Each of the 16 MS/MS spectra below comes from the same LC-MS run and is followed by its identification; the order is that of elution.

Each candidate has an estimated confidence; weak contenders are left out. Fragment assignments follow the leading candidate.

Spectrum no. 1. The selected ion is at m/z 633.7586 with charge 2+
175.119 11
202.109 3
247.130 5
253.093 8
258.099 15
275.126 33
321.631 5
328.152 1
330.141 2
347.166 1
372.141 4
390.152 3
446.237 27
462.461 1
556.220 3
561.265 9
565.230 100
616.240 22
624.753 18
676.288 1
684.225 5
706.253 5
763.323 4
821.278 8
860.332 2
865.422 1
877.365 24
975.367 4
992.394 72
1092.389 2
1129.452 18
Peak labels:
175.119	y1
247.130	a2
253.093	int(HD)
275.126	b2
330.141	y3-NH3
347.166	y3
372.141	b3-H2O
390.152	b3
446.237	y4
556.220	y10-H2O++
561.265	y5
565.230	y10++
624.753	p-H2O++
676.288	y6
706.253	b6
763.323	y7
821.278	b7
860.332	y8-NH3
877.365	y8
975.367	y9-NH3
992.394	y9
1092.389	b10
1129.452	y10
Best hit: HHDNSDDVGDR
Probability: 99%
PTMs: none
Precursor error: +0.4 ppm
Observed mass: 1265.503 Da

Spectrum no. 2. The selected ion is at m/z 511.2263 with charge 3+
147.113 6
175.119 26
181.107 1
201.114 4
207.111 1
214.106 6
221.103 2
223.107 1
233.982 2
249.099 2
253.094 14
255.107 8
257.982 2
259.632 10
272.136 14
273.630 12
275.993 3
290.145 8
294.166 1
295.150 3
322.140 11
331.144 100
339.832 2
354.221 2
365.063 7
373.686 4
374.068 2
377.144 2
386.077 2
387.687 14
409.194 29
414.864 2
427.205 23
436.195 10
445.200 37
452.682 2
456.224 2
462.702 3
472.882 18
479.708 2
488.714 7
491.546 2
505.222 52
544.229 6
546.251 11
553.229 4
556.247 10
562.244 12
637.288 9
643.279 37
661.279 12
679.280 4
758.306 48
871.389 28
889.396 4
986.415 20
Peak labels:
175.119	y1
214.106	y3++
253.094	int(HD)
255.107	b2-NH3
272.136	b2
273.630	b4++
290.145	y2
294.166	int(RH)
322.140	y5++
331.144	b5++
387.687	b6++
409.194	b3
427.205	y3
436.195	y7++
445.200	b7++
472.882	y11+++
479.708	b8-H2O++
488.714	b8++
505.222	p-H2O+++
544.229	b9-H2O++
546.251	b4
553.229	b9++
556.247	y4
562.244	y9++
643.279	y5
661.279	b5
679.280	b11++
758.306	y6
871.389	y7
889.396	b7
986.415	y8
Best hit: DRHHDLDSEHDR
Probability: 99%
PTMs: none
Precursor error: +0.7 ppm
Observed mass: 1530.657 Da

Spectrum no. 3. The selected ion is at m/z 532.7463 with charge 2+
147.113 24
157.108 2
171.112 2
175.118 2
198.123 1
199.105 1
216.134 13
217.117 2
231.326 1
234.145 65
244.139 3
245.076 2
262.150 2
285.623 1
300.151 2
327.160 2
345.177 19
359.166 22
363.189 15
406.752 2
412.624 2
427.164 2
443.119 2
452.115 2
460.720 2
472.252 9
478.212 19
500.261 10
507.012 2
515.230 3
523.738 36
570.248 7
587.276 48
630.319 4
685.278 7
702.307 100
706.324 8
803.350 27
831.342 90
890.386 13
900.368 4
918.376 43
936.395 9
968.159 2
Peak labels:
147.113	y1
216.134	y2-H2O
217.117	y2-NH3
234.145	y2
244.139	b2
245.076	int(DE)
345.177	y3-H2O
359.166	b3
363.189	y3
472.252	b4
478.212	y4
523.738	p-H2O++
570.248	b5-NH3
587.276	b5
685.278	b6-NH3
702.307	b6
706.324	y6
803.350	a7
831.342	b7
890.386	a8
900.368	b8-H2O
918.376	b8
Best hit: RSDLDDESK
Probability: 99%
PTMs: none
Precursor error: -0.1 ppm
Observed mass: 1063.478 Da

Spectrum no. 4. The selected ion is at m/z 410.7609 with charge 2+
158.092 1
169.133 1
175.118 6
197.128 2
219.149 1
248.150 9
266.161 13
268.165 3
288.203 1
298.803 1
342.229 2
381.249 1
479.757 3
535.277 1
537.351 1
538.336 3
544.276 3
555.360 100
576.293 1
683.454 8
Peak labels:
158.092	y1-NH3
169.133	int(PV-CO)
175.118	y1
197.128	int(PV)
248.150	b2-H2O
266.161	b2
268.165	int(PVA)
288.203	y2
342.229	y6++
381.249	int(PVAI)
538.336	y5-NH3
555.360	y5
683.454	y6
Best hit: HKPVAIR
Probability: 98%
PTMs: none
Precursor error: -0.8 ppm
Observed mass: 819.507 Da

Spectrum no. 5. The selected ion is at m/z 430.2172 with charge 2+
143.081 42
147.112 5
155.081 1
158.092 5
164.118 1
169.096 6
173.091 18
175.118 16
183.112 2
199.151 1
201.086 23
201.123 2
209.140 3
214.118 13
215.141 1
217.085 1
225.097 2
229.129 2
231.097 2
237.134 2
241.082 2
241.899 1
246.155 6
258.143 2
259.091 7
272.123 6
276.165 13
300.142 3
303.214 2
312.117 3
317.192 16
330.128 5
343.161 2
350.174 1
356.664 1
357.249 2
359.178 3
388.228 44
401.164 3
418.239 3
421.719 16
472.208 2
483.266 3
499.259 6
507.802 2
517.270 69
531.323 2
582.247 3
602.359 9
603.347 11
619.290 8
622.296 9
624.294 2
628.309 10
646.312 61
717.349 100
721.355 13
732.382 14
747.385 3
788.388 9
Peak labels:
143.081	b2
158.092	y1-NH3
173.091	int(AE-CO)
175.118	y1
201.086	int(AE)
214.118	b3
229.129	y2-NH3
231.097	int(EE-CO)
241.082	int(EE-H2O)
246.155	y2
259.091	int(EE)
272.123	int(AAE)
312.117	int(AEE-H2O)
317.192	y3
330.128	int(AEE)
343.161	b4
350.174	y7-H2O++
359.178	y7++
388.228	y4
401.164	int(AAEE)
499.259	y5-H2O
517.270	y5
628.309	y6-H2O
646.312	y6
717.349	y7
788.388	y8
Best hit: AAAEEAAAR
Probability: 99%
PTMs: none
Precursor error: +0.4 ppm
Observed mass: 858.420 Da

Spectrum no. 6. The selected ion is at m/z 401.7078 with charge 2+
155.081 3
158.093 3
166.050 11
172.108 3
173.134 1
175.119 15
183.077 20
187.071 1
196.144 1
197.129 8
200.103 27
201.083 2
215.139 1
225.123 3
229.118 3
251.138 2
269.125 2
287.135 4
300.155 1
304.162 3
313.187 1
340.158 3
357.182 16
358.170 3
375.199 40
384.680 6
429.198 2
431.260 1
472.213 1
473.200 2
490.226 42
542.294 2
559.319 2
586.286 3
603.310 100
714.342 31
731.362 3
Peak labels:
158.093	y1-NH3
172.108	a2
175.119	y1
183.077	b2-NH3
187.071	int(DA)
200.103	b2
229.118	int(LD)
287.135	y2-NH3
300.155	int(LDA)
304.162	y2
313.187	b3
358.170	y3-NH3
375.199	y3
429.198	int(LDAE)
472.213	y4-H2O
473.200	y4-NH3
490.226	y4
586.286	y5-NH3
603.310	y5
714.342	y6-NH3
731.362	y6
Best hit: AQLDAER
Probability: 99%
PTMs: none
Precursor error: +3.7 ppm
Observed mass: 801.401 Da

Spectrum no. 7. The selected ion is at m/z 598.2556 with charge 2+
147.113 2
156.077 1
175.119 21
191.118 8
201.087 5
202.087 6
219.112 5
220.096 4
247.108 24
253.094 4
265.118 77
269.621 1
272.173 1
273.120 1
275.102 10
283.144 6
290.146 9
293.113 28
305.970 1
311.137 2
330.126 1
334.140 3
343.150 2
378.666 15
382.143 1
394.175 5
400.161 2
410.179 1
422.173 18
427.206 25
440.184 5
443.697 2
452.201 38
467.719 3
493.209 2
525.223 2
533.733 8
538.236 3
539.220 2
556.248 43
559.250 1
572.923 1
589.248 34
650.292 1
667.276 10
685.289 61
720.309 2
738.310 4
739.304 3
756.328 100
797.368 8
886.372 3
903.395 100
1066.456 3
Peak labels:
175.119	y1
191.118	int(FA-CO)
201.087	int(AE)
219.112	int(FA)
253.094	int(HD)
265.118	a2
269.621	y4-H2O++
273.120	y2-NH3
275.102	b2-H2O
283.144	int(YF-CO)
290.146	y2
293.113	b2
311.137	int(YF)
334.140	y5-H2O++
343.150	y5++
378.666	y6++
410.179	y3-NH3
422.173	b3-H2O
427.206	y3
440.184	b3
452.201	y7++
493.209	b4-H2O
525.223	y8-NH3++
533.733	y8++
538.236	y4-H2O
539.220	y4-NH3
556.248	y4
589.248	p-H2O++
667.276	y5-H2O
685.289	y5
738.310	y6-H2O
739.304	y6-NH3
756.328	y6
886.372	y7-NH3
903.395	y7
1066.456	y8
Best hit: EYFAEEHDR
Probability: 99%
PTMs: none
Precursor error: +2.1 ppm
Observed mass: 1194.497 Da

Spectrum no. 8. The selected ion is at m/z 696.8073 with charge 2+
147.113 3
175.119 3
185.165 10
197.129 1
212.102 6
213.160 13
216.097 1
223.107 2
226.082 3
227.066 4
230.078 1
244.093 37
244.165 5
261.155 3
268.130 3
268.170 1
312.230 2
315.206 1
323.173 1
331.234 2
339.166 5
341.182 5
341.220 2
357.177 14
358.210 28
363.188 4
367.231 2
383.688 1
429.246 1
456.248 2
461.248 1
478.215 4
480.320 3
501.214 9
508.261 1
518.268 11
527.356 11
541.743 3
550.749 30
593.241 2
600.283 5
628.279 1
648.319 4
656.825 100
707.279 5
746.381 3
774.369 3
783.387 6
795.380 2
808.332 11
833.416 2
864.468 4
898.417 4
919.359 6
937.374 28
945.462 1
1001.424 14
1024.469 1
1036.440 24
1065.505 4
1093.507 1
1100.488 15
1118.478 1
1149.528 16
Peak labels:
147.113	y1
216.097	a2
226.082	b2-H2O
227.066	b2-NH3
244.093	b2
339.166	b3-H2O
341.220	int(QLV)
357.177	b3
363.188	y3
456.248	b4
478.215	y4
593.241	y5
707.279	y6
808.332	y7
919.359	y8-H2O
937.374	y8
1036.440	y9
1149.528	y10
Best hit: DQLVETNDDSEK
Probability: 99%
PTMs: none
Precursor error: -3.7 ppm
Observed mass: 1391.600 Da

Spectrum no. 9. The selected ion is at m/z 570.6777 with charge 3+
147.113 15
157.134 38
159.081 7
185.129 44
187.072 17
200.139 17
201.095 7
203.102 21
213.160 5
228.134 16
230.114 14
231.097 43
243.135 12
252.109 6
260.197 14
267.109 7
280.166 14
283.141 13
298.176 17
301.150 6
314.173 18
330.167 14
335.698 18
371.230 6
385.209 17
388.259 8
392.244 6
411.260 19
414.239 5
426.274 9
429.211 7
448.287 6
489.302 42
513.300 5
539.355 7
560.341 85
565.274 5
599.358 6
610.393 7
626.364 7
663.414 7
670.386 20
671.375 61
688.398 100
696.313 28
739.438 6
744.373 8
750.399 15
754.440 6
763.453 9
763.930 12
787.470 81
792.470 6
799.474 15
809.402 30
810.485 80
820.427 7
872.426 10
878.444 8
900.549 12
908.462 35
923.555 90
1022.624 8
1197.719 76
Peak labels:
147.113	y1
157.134	a2
185.129	b2
200.139	int(AK)
213.160	int(LV)
228.134	int(VQ)
230.114	int(TQ)
260.197	y2
280.166	int(PSL-H2O)
283.141	int(QAT-H2O)
298.176	int(PSL)
301.150	int(QAT)
314.173	b3
335.698	y6-H2O++
371.230	y3-NH3
385.209	b4
388.259	y3
411.260	int(PSLL)
426.274	int(KPSL)
429.211	int(QATQ)
489.302	y4
513.300	b5
560.341	y5
599.358	y11++
663.414	y12++
670.386	y6-H2O
671.375	y6-NH3
688.398	y6
754.440	y14-H2O++
763.453	y14++
787.470	y7
792.470	b8-H2O
810.485	b8
900.549	y8
923.555	b9
1022.624	b10
1197.719	y11
Best hit: LAEAKPSLLVQATQLK
Probability: 99%
PTMs: none
Precursor error: +1.5 ppm
Observed mass: 1709.011 Da

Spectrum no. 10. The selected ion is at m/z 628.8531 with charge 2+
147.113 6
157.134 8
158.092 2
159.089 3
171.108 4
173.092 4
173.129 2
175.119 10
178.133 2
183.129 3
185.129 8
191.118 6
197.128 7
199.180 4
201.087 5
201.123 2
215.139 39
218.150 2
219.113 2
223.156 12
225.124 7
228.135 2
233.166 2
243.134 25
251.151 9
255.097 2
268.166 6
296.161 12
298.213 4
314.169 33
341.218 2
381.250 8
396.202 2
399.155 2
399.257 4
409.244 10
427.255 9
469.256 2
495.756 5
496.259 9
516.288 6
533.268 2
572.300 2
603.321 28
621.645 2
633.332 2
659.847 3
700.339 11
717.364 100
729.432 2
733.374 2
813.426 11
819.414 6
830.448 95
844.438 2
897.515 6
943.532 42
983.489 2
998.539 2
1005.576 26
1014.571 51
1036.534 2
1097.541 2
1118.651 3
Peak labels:
157.134	int(LA-CO)
158.092	y1-NH3
175.119	y1
185.129	int(LA)
215.139	a2
225.124	b2-H2O
228.135	int(LN)
243.134	b2
296.161	b3-H2O
298.213	int(LAL)
314.169	b3
341.218	int(LLN)
399.257	a4
409.244	b4-H2O
427.255	b4
516.288	y4
603.321	y5
700.339	y6-NH3
717.364	y6
813.426	y7-NH3
830.448	y7
943.532	y8
1014.571	y9
Best hit: ELALLNSNNLR
Probability: 99%
PTMs: none
Precursor error: +2.5 ppm
Observed mass: 1255.692 Da

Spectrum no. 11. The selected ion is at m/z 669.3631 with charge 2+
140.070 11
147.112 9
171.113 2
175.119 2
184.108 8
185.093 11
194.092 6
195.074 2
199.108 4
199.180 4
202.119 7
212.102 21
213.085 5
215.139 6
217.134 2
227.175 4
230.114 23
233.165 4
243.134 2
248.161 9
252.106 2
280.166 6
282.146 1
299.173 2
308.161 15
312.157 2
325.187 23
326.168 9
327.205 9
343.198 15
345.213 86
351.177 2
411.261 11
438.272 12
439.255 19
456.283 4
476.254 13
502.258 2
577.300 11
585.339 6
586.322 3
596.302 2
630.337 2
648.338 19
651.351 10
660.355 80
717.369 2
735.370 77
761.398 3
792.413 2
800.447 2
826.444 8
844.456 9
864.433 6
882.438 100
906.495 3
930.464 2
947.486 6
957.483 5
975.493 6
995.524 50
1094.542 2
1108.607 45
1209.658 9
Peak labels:
147.112	y1
171.113	int(PT-CO)
199.108	int(PT)
199.180	int(LL-CO)
202.119	a2
212.102	b2-H2O
213.085	b2-NH3
215.139	int(TL)
227.175	int(LL)
230.114	b2
248.161	y2
325.187	b3-H2O
326.168	b3-NH3
327.205	y3-H2O
343.198	b3
345.213	y3
438.272	b4-H2O
439.255	b4-NH3
456.283	b4
476.254	y4
577.300	y5
585.339	b5-H2O
586.322	b5-NH3
648.338	y6
660.355	p-H2O++
735.370	y7
844.456	b8-H2O
864.433	y8-H2O
882.438	y8
975.493	b9-H2O
995.524	y9
1108.607	y10
1209.658	y11
Best hit: QTLLFSATMPTK
Probability: 99%
PTMs: none
Precursor error: +4.2 ppm
Observed mass: 1336.712 Da

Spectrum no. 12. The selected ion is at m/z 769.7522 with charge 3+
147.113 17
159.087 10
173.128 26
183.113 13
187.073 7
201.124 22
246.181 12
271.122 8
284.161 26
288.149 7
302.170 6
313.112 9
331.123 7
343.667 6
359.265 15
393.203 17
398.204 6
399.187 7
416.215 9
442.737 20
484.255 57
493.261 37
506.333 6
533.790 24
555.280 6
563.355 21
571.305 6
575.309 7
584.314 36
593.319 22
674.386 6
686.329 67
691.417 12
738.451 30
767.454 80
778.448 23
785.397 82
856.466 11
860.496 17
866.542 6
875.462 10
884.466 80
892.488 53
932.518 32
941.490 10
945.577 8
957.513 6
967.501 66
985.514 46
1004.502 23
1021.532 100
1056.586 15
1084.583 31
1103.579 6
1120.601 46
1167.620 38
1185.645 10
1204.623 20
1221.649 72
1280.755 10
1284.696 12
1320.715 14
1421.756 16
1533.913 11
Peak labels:
147.113	y1
187.073	b2
313.112	b4-H2O
331.123	b4
359.265	y3
555.280	int(PGVSVD)
738.451	y7
767.454	y15++
785.397	b16++
860.496	y16++
866.542	y8
932.518	y18++
1280.755	y12
1533.913	y15
Best hit: GESGIGSWPGVSVDIKPPNAVLK
Probability: 90%
PTMs: none
Precursor error: +3.3 ppm
Observed mass: 2306.235 Da

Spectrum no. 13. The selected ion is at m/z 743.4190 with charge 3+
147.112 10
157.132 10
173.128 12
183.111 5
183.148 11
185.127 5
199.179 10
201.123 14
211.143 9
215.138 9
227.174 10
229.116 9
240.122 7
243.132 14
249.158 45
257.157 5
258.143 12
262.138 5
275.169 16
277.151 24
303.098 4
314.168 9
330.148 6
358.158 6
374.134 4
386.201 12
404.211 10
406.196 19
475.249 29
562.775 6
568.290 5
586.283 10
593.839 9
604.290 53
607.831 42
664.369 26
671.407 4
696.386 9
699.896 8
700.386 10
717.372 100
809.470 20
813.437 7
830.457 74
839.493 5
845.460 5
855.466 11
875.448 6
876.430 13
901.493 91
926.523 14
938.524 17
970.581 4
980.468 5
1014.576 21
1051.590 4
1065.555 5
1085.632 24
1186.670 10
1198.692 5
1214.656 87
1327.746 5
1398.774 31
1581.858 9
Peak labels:
147.112	y1
157.132	int(LA-CO)
183.148	int(PI-CO)
185.127	int(LA)
199.179	int(IL-CO)
201.123	int(LD-CO)
211.143	int(PI)
215.138	int(LE-CO)
227.174	int(IL)
229.116	int(LD)
243.132	int(LE)
249.158	a2
257.157	y2-H2O
258.143	y2-NH3
275.169	y2
277.151	b2
314.168	int(ELA)
358.158	int(LDE)
386.201	y3-H2O
404.211	y3
406.196	b3
475.249	y4
568.290	int(PILDE)
586.283	y5-H2O
604.290	y5
607.831	b10++
664.369	b11++
699.896	b12++
717.372	y6
813.437	y7-NH3
830.457	y7
839.493	b7-H2O
901.493	y8
970.581	b8
1014.576	y9
1085.632	b9
1186.670	a10
1214.656	b10
1327.746	b11
1398.774	b12
1581.858	y14
Best hit: YLELKPILDELAILEAEQK
Probability: 99%
PTMs: none
Precursor error: +0.0 ppm
Observed mass: 2227.235 Da

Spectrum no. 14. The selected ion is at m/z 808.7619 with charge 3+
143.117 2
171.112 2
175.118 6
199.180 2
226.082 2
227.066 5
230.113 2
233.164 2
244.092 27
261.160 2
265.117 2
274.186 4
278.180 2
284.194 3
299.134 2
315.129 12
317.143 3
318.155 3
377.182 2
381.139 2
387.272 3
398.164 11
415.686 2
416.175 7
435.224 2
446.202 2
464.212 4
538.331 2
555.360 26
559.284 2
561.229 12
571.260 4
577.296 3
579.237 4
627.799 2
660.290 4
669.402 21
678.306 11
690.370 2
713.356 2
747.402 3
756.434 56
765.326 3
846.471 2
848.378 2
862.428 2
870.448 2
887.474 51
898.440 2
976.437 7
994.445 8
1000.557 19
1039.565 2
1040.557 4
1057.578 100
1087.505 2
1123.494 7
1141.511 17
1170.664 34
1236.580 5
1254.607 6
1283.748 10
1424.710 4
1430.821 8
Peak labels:
143.117	int(IG-CO)
171.112	int(IG)
175.118	y1
226.082	b2-H2O
227.066	b2-NH3
230.113	int(TQ)
233.164	int(FL-CO)
244.092	b2
261.160	int(FL)
265.117	int(TY)
274.186	y2
278.180	y5++
284.194	int(LIG)
299.134	int(SNP)
315.129	b3
317.143	int(STQ)
377.182	int(TQF)
387.272	y3
398.164	b4-H2O
416.175	b4
435.224	int(ATYV)
446.202	int(LMSN)
464.212	int(QATY)
538.331	y5-NH3
555.360	y5
561.229	b5-H2O
579.237	b5
660.290	b6-H2O
669.402	y6
678.306	b6
756.434	y7
848.378	b8-H2O
870.448	y8-NH3
887.474	y8
976.437	b9-H2O
994.445	b9
1000.557	y9
1039.565	y10-H2O
1040.557	y10-NH3
1057.578	y10
1123.494	b10-H2O
1141.511	b10
1170.664	y11
1236.580	b11-H2O
1254.607	b11
1283.748	y12
1424.710	b13
1430.821	y13
Best hit: DQATYVSTQFLIGLMSNPALVR
Probability: 99%
PTMs: none
Precursor error: +4.9 ppm
Observed mass: 2423.264 Da

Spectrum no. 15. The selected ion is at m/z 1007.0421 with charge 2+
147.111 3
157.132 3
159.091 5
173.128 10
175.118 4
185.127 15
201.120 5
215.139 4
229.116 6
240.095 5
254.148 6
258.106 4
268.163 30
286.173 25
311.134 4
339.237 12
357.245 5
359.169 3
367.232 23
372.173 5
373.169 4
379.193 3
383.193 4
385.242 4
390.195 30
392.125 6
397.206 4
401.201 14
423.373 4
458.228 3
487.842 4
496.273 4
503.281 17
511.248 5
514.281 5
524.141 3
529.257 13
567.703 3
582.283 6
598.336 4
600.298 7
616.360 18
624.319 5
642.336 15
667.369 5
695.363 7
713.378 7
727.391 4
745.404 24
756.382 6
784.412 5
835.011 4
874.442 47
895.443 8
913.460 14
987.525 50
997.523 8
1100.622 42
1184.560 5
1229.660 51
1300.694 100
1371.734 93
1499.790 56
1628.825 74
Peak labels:
147.111	y1
157.132	a2
173.128	int(TV-CO)
185.127	b2
201.120	int(TV)
229.116	int(VE)
240.095	int(EQ-H2O)
258.106	int(EQ)
268.163	b3-H2O
286.173	b3
357.245	a4
367.232	b4-H2O
372.173	int(IEE)
373.169	y3-NH3
385.242	b4
390.195	y3
401.201	int(ATVE)
496.273	b5-H2O
503.281	y4
514.281	b5
616.360	y5
624.319	b6-H2O
642.336	b6
695.363	b7-H2O
713.378	b7
727.391	y6-H2O
745.404	y6
784.412	b8
874.442	y7
895.443	b9-H2O
913.460	b9
987.525	y8
1100.622	y9
1229.660	y10
1300.694	y11
1371.734	y12
1499.790	y13
1628.825	y14
Best hit: IATVEQAAELIEELINEK
Probability: 99%
PTMs: none
Precursor error: +0.9 ppm
Observed mass: 2012.070 Da

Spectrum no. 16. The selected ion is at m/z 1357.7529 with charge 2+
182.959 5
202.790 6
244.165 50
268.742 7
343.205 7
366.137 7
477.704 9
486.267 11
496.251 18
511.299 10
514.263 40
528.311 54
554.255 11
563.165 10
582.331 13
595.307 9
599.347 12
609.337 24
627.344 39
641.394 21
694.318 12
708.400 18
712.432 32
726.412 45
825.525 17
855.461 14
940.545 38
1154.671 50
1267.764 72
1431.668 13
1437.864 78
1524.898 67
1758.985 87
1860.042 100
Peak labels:
244.165	y2
486.267	a7
496.251	b7-H2O
514.263	b7
528.311	y6
599.347	a8
609.337	b8-H2O
627.344	b8
641.394	y7
708.400	b9-H2O
712.432	y8
726.412	b9
825.525	y9
855.461	b10
940.545	y10
1154.671	y12
1267.764	y13
1437.864	y15
1524.898	y16
1758.985	y18
1860.042	y19
Best hit: LGSAGGALVETFSSGILTLDLALGGGLPK
Probability: 99%
PTMs: none
Precursor error: +0.4 ppm
Observed mass: 2713.491 Da

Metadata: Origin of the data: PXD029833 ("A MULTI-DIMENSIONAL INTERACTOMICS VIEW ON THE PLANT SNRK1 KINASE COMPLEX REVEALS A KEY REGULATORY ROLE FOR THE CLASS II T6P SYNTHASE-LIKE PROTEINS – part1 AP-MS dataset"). Species sampled: Arabidopsis thaliana. Proteolysis: trypsin.